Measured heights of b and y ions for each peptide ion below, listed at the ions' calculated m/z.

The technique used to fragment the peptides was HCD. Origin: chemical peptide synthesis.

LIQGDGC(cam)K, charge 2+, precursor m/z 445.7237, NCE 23
147.113	3	y1
227.175	47	b2
332.640	26	y6^2+
364.165	6	y3
389.182	6	y7^2+
536.213	34	y5
664.272	100	y6
777.356	7	y7

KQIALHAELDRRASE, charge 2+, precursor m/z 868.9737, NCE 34
148.060	9	y1
257.161	11	b2
370.245	19	b3
441.282	19	b4
462.231	16	y4
554.366	24	b5
592.294	10	y10^2+
618.332	100	y5
648.836	11	y11^2+
684.355	11	y12^2+
691.425	26	b6
716.413	8	b12^2+
740.897	25	y13^2+
762.462	10	b7
795.447	18	b14^2+
846.443	9	y7
891.505	14	b8
1119.616	36	b10
1183.581	10	y10

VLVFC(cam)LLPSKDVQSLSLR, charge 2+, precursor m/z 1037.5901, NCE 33
175.119	3	y1
213.160	19	b2
288.203	1	y2
312.228	12	b3
375.235	2	y3
459.297	3	b4
488.319	1	y4
523.304	1	y9^2+
566.820	1	y10^2+
575.351	2	y5
615.346	6	y11^2+
619.327	9	b5
671.888	3	y12^2+
703.410	2	y6
728.430	1	y13^2+
732.411	10	b6
802.478	12	y7
808.445	5	y14^2+
845.495	3	b7
881.980	10	y15^2+
917.505	5	y8
931.514	6	y16^2+
988.056	2	y17^2+
1029.580	1	b9
1045.600	2	y9
1132.632	5	y10
1229.685	100	y11
1272.702	1	b11
1342.769	19	y12
1455.853	7	y13
1615.884	4	y14
1762.952	3	y15